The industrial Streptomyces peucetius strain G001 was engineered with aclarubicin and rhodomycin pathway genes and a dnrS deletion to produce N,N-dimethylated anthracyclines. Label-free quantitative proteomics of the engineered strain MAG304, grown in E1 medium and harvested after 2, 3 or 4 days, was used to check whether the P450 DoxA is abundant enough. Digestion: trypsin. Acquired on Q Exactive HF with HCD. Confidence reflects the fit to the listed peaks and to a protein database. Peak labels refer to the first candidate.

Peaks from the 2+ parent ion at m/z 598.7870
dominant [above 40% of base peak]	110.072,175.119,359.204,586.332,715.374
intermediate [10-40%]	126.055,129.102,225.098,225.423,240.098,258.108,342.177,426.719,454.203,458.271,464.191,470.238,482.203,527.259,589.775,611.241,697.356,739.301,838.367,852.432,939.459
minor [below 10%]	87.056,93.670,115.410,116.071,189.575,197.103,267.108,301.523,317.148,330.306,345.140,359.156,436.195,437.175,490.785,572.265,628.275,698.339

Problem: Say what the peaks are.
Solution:
175.119: y1
359.204: y3
458.271: y4
586.332: y5
715.374: y6
852.432: y7
426.719: y7++
939.459: y8
470.238: y8++
527.259: y9++
258.108: b2
345.140: b3
482.203: b4
611.241: b5
739.301: b6
838.367: b7
342.177: y3-NH3
697.356: y6-H2O
698.339: y6-NH3
240.098: b2-H2O
464.191: b4-H2O
116.071: a1
317.148: a3
454.203: a4
589.775: precursor-H2O++
197.103: int. SH-CO
225.098: int. SH
267.108: int. HE
87.056: imm N
110.072: imm H

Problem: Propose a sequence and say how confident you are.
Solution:
  [+42.0106]-TNSHEQVPSR: high, 99%

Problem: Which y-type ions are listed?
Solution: y1, y3, y4, y5, y6, y7, y8 and y9.

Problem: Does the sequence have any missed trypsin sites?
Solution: No missed sites.

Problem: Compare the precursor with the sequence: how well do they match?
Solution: Expected m/z 598.7864; deviation +1.1 ppm.